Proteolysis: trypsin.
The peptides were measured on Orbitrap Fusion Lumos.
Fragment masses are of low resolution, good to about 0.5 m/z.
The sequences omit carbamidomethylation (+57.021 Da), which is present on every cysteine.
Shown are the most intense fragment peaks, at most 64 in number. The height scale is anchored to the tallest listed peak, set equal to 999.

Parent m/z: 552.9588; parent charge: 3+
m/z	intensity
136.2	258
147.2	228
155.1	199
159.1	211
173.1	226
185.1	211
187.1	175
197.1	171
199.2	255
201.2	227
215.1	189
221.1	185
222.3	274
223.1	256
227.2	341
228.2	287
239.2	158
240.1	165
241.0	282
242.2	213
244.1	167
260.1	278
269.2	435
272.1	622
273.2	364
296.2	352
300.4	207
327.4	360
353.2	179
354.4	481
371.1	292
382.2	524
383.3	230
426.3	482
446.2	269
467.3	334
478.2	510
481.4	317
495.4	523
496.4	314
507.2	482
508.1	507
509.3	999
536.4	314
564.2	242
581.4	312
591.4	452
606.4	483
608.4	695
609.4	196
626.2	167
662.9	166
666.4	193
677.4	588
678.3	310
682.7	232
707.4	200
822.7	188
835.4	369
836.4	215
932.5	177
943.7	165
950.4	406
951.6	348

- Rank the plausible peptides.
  {"PGNILLVDGTACGEIK": "high"}

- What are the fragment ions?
  147.2 = y1; 155.1 = b2; 260.1 = y2; 269.2 = b3; 382.2 = b4; 446.2 = y4; 495.4 = b5; 591.4 = b6-NH3; 606.4 = y5; 608.4 = b6; 609.4 = b6 isotope; 677.4 = y6; 678.3 = y6 isotope; 707.4 = b7; 835.4 = y8; 836.4 = y8 isotope; 950.4 = y9

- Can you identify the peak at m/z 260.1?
  The peak at m/z 260.1 is assigned to y2, which represents the last 2 residues (IK), charge 1+.

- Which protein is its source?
  Serine/threonine-protein kinase tousled-like 1 (TLK1, Q9UKI8), residues 589 to 604.

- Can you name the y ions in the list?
  y1, y2, y4, y5, y6, y8 and y9.

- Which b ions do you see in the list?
  b2, b3, b4, b5, b6 and b7.